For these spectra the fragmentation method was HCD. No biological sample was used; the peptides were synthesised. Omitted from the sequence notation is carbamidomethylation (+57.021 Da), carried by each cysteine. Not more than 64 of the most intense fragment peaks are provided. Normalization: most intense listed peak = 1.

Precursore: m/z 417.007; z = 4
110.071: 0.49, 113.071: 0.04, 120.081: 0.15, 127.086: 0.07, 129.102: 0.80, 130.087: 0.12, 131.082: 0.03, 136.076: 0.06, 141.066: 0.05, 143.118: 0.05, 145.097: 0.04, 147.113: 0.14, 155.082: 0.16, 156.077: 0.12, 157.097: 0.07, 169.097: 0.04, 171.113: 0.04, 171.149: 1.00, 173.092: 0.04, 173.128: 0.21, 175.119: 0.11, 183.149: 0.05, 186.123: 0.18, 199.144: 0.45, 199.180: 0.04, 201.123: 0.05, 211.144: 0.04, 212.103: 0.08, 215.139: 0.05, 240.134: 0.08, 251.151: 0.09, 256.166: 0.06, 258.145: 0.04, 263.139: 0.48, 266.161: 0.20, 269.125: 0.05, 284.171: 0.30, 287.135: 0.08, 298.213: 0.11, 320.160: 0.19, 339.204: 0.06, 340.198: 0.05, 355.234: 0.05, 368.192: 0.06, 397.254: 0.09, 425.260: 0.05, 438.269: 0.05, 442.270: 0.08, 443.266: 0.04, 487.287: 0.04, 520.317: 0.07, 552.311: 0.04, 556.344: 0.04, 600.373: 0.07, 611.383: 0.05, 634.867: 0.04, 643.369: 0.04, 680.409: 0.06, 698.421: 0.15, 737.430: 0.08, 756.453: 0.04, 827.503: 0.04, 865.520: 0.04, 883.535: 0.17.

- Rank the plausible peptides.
    VVVVGTAGVGKSTLLHK (high, 99%)

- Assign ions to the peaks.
  - 110.071: immonium H
- 129.102: y1-H2O+
- 130.087: y1-NH3+
- 145.097: TA-CO internal
- 147.113: y1+
- 155.082: TA-H2O internal
- 157.097: VG internal
- 171.149: a2+
- 173.092: TA internal
- 186.123: GK internal
- 199.144: b2+
- 215.139: TL internal
- 240.134: VGT-H2O internal
- 251.151: LH internal
- 256.166: VVG internal
- 258.145: VGT internal
- 266.161: y2-H2O+
- 284.171: y2+
- 287.135: GTAG internal
- 298.213: b3+
- 355.234: VVVG internal
- 397.254: y3+
- 442.270: y8++
- 520.317: y10++
- 611.383: y5+
- 634.867: y13++
- 680.409: y6-H2O+
- 698.421: y6+
- 865.520: y8-H2O+
- 883.535: y8+

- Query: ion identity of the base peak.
  m/z 171.149 = a2+; the first 2 residues (VV), charge 1+, minus CO.

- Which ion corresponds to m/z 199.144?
  What appears at m/z 199.144 is b2+, namely the first 2 residues (VV), charge 1+.

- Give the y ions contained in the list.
  y1, y2, y3, y5, y6, y8, y10 and y13.